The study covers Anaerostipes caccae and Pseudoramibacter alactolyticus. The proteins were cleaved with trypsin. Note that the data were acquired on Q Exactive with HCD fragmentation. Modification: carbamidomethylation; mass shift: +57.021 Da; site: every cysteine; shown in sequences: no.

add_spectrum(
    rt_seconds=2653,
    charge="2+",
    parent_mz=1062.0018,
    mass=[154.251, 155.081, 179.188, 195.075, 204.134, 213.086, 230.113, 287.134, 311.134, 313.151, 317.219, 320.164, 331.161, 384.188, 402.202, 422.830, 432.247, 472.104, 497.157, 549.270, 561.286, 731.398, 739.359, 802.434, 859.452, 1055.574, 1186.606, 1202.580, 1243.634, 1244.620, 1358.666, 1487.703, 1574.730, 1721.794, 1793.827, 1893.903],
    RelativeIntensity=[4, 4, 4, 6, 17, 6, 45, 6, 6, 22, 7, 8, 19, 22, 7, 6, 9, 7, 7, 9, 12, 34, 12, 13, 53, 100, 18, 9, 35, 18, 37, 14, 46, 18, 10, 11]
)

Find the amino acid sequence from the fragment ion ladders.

The neutral mass calculated from the precursor m/z 1062.0018 and charge 2+ is 2121.989 Da.

y ions, from the C-terminus, starting at water plus a proton (19.018):
y2 204.134: +185.116 = a gap that may be G + K (this step gives no order)
y3 317.219: +113.085 = L/I
y4 432.247: +115.028 = D
y5 561.286: +129.039 = E
y7 731.398: +170.112 = a gap that may be A + V, or G + L/I (this step gives no order)
y8 802.434: +71.036 = A
y9 859.452: +57.018 = G
y11 1055.574: +196.122 = a gap that may be P + V (this step gives no order)
y12 1186.606: +131.032 = M
y13 1243.634: +57.028 = G
y14 1358.666: +115.032 = tentatively D
y15 1487.703: +129.037 = E
y16 1574.730: +87.027 = S
y17 1721.794: +147.064 = F
Last y ion to MH+: 401.20 = an unresolved gap

b-ion ladder, read starting at the N-terminus, from a single proton (1.007):
b2 230.113: +229.106 = a gap that may be Q + T (this step gives no order)
b3 331.161: +101.048 = T
b4 402.202: +71.041 = A
b5 549.270: +147.068 = F

Reading, N- to C-terminus: [gap 229.106]TAFSE[gap 115.032]GM[gap 196.122]GA[gap 170.112]EDL[gap 185.116] (unresolved stretches are given as masses). L is written for L/I.

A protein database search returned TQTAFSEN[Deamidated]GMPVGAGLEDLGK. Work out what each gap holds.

Gap 229.106 -> TQ (229.106)
Gap 115.032 -> N[Deamidated] (115.027)
Gap 196.122 -> PV (196.121)
Gap 170.112 -> GL (170.106)
Gap 185.116 -> GK (185.116)
Calculated mass 2121.989 Da; observed 2121.989 Da.

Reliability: 0.95
Matched peaks:
1055.574 → y11
859.452 → y9
1574.730 → y16
230.113 → b2
1358.666 → y14
1243.634 → y13
731.398 → y7
384.188 → b4-H2O
313.151 → b3-H2O
331.161 → b3
1186.606 → y12
1721.794 → y17
204.134 → y2
1487.703 → y15
802.434 → y8
561.286 → y5
1893.903 → y19
432.247 → y4
549.270 → b5
402.202 → b4
317.219 → y3
213.086 → b2-NH3